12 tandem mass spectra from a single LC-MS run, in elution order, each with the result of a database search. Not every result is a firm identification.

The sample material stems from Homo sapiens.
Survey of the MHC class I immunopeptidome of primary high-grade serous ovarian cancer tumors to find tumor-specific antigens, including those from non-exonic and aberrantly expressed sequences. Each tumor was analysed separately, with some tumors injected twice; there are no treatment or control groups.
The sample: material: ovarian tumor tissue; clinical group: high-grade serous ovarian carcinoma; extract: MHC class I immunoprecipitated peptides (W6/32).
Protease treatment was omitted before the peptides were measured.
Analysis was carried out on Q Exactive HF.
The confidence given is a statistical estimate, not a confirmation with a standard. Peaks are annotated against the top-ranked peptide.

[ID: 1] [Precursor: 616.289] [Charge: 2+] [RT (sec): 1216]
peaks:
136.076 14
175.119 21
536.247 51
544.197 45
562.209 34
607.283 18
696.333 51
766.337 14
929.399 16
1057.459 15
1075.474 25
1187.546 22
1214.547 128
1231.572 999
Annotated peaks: 175.12 y(1), 696.33 y(5), 1075.47 y(8), 536.25 b(4), 766.34 b(6), 929.40 b(7), 1057.46 b(8), 607.28 precursor-H2O²⁺, 1231.57 precursor, 136.08 immonium Y
Suggested sequence: RTYDETYQR
Assignment confidence: almost certain, 99%

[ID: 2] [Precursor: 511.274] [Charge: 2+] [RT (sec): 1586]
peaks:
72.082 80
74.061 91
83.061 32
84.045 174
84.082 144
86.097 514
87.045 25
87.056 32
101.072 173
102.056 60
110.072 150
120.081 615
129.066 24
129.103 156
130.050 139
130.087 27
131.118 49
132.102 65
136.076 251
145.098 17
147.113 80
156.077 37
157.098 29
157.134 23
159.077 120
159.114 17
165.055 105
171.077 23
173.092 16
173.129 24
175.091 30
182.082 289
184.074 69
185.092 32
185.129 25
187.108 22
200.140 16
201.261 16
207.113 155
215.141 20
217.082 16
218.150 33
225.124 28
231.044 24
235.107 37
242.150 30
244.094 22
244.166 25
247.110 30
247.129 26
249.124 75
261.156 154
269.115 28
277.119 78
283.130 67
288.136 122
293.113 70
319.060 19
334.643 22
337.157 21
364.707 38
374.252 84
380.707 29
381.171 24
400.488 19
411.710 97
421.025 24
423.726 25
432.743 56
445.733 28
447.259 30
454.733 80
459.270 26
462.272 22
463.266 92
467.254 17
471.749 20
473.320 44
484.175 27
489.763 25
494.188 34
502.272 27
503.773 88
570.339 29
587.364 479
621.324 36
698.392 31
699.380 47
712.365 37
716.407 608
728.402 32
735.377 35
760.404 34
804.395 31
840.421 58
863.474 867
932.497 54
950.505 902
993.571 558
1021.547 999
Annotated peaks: 147.11 y(1), 218.15 y(2), 374.25 y(3), 473.32 y(4), 587.36 y(5), 716.41 y(6), 863.47 y(7), 950.51 y(8), 159.08 b(2), 804.40 b(7), 129.10 y(1)-H2O, 130.09 y(1)-NH3, 200.14 y(2)-H2O, 570.34 y(5)-NH3, 698.39 y(6)-H2O, 699.38 y(6)-NH3, 423.73 y(7)-NH3²⁺, 932.50 y(8)-H2O, 288.14 b(3)-H2O, 502.27 precursor-H2O²⁺, 1021.55 precursor, 207.11 internal SF-CO, 235.11 internal SF, 244.09 internal EN, 249.12 internal FE-CO, 277.12 internal FE, 72.08 immonium V, 84.05 immonium E-H2O, 84.08 immonium K-NH3, 87.06 immonium N, 102.06 immonium E, 120.08 immonium F
Suggested sequence: ASFENVRAK
Assignment confidence: almost certain, 99%

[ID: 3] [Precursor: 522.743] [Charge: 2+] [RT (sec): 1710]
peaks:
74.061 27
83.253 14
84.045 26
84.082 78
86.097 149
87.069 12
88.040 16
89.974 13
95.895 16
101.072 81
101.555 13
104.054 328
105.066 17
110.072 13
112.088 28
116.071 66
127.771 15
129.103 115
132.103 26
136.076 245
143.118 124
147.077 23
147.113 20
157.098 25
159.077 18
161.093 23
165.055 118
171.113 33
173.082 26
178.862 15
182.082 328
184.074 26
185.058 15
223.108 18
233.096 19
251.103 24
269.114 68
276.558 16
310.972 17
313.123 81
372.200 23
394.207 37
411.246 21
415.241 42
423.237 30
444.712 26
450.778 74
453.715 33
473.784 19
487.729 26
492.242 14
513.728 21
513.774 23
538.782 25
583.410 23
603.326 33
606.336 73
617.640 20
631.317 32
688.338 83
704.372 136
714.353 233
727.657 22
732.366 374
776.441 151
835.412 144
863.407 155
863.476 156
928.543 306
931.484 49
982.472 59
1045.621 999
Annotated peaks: 182.08 y(1), 313.12 y(2), 372.20 b(3), 631.32 b(6), 732.37 b(7), 863.41 b(8), 714.35 b(7)-H2O, 603.33 a(6), 704.37 a(7), 835.41 a(8), 74.06 immonium T, 84.05 immonium Q-NH3, 101.07 immonium Q, 104.05 immonium M, 112.09 immonium R-NH3, 136.08 immonium Y
Suggested sequence: SQRSTATMY
Assignment confidence: almost certain, 98%

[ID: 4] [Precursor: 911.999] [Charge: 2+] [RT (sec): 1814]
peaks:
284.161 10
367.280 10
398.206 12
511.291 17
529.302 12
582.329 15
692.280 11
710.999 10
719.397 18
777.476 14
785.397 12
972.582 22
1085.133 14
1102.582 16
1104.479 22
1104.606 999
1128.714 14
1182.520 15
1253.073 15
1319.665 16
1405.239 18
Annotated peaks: -
Suggested sequence: not identified

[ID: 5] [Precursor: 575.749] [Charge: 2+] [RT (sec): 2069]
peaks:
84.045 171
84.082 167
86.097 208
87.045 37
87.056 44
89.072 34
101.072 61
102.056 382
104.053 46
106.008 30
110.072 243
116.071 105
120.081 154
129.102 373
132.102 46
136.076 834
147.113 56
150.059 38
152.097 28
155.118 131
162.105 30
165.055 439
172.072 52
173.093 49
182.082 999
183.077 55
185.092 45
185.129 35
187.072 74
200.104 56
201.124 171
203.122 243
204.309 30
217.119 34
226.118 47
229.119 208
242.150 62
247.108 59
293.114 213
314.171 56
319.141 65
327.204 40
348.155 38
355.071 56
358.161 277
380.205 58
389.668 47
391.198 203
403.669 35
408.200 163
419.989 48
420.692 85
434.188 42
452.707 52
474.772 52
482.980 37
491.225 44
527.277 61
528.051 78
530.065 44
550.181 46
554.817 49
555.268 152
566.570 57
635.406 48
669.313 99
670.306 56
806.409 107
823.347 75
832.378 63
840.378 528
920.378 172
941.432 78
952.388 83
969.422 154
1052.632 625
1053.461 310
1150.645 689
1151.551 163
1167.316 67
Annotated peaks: 182.08 y(1), 200.10 b(2), 408.20 b(4), 555.27 b(5), 669.31 b(6), 840.38 b(8), 420.69 b(8)²⁺, 969.42 b(9), 293.11 y(2)-H2O, 183.08 b(2)-NH3, 823.35 b(8)-NH3, 952.39 b(9)-NH3, 380.21 a(4), 527.28 a(5), 84.05 immonium E-H2O, 87.06 immonium N, 101.07 immonium Q, 102.06 immonium E, 110.07 immonium H, 120.08 immonium F, 136.08 immonium Y
Suggested sequence: AQAHFNNGEY
Assignment confidence: almost certain, 99%

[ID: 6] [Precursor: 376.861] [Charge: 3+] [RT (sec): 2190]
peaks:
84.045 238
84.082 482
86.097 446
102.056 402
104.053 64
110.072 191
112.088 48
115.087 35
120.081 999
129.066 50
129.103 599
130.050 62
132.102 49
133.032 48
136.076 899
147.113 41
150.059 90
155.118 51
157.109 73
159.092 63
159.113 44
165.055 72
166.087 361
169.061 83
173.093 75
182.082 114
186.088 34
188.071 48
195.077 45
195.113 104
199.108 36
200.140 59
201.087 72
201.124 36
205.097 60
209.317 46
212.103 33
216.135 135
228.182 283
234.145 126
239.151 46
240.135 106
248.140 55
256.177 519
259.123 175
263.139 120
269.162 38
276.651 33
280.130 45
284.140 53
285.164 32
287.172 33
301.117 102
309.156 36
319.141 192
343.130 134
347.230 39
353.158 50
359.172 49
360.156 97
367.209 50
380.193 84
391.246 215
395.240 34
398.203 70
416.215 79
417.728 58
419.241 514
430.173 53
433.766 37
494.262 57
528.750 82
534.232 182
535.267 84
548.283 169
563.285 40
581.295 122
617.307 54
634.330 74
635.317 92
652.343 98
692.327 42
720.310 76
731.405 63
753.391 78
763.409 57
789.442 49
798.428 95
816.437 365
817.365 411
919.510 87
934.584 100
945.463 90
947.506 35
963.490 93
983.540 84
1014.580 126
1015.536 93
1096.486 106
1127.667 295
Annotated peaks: 166.09 y(1), 494.26 y(4), 581.30 y(5), 256.18 b(2), 419.24 b(3), 548.28 b(4), 635.32 b(5), 763.41 b(6), 417.73 b(7)²⁺, 963.49 b(8), 563.29 y(5)-H2O, 692.33 y(6)-H2O, 239.15 b(2)-NH3, 617.31 b(5)-H2O, 309.16 b(5)-H2O²⁺, 816.44 b(7)-H2O, 228.18 a(2), 391.25 a(3), 269.16 internal SKA-H2O, 287.17 internal SKA, 416.22 internal ESKA, 84.05 immonium E-H2O, 84.08 immonium K-NH3, 102.06 immonium E, 112.09 immonium R-NH3, 120.08 immonium F, 136.08 immonium Y
Suggested sequence: RVYESKAEF
Assignment confidence: almost certain, 99%
Probably co-isolated: GQKPWSQHY, charge 3, m/z 377.52; its peaks: 182.08 y(1), 186.09 b(2), 319.14 y(2), 534.23 y(4), 720.31 y(5), 817.37 y(6), 945.46 y(7)

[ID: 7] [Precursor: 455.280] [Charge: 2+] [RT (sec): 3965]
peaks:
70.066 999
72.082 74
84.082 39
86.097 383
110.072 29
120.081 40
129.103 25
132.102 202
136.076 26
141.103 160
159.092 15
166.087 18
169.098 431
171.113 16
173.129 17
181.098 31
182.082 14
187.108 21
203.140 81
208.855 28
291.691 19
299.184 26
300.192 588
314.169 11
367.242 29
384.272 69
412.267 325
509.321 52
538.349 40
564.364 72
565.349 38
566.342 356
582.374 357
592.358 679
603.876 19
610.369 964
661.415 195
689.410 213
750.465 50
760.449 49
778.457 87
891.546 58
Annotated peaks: 132.10 y(1), 203.14 y(2), 300.19 y(3), 299.18 b(3), 412.27 b(4), 509.32 b(5), 610.37 b(6), 778.46 b(8), 592.36 b(6)-H2O, 689.41 b(7)-H2O, 760.45 b(8)-H2O, 384.27 a(4), 582.37 a(6), 750.47 a(8), 141.10 internal PA-CO, 169.10 internal PA, 70.07 immonium P, 86.10 immonium L/I
Suggested sequence: RAALPTPAL
Assignment confidence: almost certain, 99%

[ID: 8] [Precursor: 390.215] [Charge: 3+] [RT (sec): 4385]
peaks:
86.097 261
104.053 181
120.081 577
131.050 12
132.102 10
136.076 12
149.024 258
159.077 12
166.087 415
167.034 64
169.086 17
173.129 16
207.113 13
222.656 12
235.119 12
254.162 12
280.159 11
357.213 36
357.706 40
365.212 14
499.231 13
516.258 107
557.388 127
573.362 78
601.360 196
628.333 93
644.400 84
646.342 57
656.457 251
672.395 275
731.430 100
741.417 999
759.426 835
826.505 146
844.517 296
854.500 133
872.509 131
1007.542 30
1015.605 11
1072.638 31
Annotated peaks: 166.09 y(1), 601.36 b(5), 672.40 b(6), 759.43 b(7), 872.51 b(8), 741.42 b(7)-H2O, 854.50 b(8)-H2O, 573.36 a(5), 644.40 a(6), 731.43 a(7), 844.52 a(8), 159.08 internal AS, 235.12 internal PH, 254.16 internal PR, 646.34 internal PRPHAS, 86.10 immonium L/I, 104.05 immonium M, 120.08 immonium F
Suggested sequence: LPRPHASIMF
Assignment confidence: almost certain, 99%

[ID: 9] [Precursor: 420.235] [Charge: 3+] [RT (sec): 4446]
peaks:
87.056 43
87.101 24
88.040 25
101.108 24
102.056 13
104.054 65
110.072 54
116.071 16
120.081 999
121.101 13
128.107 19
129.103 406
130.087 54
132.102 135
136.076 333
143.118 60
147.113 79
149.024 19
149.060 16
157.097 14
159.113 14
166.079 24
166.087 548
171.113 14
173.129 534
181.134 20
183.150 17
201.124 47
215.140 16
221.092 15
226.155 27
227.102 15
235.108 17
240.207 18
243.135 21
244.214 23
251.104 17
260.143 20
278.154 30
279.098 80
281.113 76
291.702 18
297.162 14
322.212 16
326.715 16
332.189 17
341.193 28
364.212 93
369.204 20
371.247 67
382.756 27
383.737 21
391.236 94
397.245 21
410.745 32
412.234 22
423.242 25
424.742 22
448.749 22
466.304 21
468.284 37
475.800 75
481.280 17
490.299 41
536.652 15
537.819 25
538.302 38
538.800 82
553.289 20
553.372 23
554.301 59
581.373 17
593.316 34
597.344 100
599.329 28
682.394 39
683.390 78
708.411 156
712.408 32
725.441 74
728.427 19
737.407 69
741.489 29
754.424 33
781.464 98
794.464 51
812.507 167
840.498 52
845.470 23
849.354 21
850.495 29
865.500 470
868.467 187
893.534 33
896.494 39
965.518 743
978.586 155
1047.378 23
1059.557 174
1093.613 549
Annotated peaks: 166.09 y(1), 281.11 y(2), 226.16 b(2), 341.19 b(6)²⁺, 794.46 b(7), 865.50 b(8), 978.59 b(9), 1093.61 b(10), 332.19 b(6)-H2O²⁺, 481.28 b(9)-NH3²⁺, 538.30 b(10)-H2O²⁺, 538.80 b(10)-NH3²⁺, 101.11 a(1), 553.29 internal PNANR, 87.06 immonium N, 88.04 immonium D, 120.08 immonium F
Suggested sequence: KPNANRIALDF
Assignment confidence: almost certain, 99%

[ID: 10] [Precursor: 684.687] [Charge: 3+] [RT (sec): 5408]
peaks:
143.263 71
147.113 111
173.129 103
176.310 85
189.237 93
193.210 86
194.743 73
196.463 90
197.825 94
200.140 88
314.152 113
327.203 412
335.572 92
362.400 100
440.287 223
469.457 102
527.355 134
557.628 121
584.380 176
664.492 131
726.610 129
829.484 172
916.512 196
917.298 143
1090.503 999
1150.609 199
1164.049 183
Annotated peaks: 147.11 y(1), 527.36 y(5), 584.38 y(6), 829.48 y(9), 916.51 y(10), 1150.61 y(12), 200.14 a(3)
Suggested sequence: LGGTMGSNALSFSSSAGPGLLK
Assignment confidence: highly likely, 90%

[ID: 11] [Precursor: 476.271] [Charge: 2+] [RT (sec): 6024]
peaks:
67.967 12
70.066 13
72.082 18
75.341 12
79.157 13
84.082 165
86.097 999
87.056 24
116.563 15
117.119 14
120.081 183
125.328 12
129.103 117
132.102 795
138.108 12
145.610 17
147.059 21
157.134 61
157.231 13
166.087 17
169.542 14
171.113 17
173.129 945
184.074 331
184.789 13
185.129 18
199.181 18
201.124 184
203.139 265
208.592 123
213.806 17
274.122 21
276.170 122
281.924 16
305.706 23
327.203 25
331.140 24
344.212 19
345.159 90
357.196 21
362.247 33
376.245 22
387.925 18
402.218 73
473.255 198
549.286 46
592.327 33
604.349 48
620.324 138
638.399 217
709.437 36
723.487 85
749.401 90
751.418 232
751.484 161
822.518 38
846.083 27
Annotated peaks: 132.10 y(1), 203.14 y(2), 604.35 y(6), 751.42 y(7), 201.12 b(2), 749.40 b(7), 185.13 y(2)-H2O, 173.13 a(2), 171.11 internal GI, 274.12 internal GIC, 276.17 internal FK, 345.16 internal GICA, 402.22 internal KGIC, 84.08 immonium K-NH3, 86.10 immonium L/I, 120.08 immonium F
Suggested sequence: SLFKGICAL
Assignment confidence: about even, 55%

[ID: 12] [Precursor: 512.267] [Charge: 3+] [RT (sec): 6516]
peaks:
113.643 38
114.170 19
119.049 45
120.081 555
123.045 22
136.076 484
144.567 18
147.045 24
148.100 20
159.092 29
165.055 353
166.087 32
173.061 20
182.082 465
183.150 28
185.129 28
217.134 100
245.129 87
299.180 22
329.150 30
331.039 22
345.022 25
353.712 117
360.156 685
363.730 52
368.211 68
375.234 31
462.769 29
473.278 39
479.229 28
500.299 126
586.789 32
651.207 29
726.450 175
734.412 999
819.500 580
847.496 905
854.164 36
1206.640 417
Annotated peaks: 182.08 y(1), 329.15 y(2), 500.30 b(4), 299.18 b(5)²⁺, 734.41 b(6), 847.50 b(7), 1206.64 b(10), 819.50 a(7), 217.13 internal PF-CO, 245.13 internal PF, 360.16 internal PFD, 120.08 immonium F, 136.08 immonium Y
Suggested sequence: RPFVPHIPFDFY
Assignment confidence: almost certain, 99%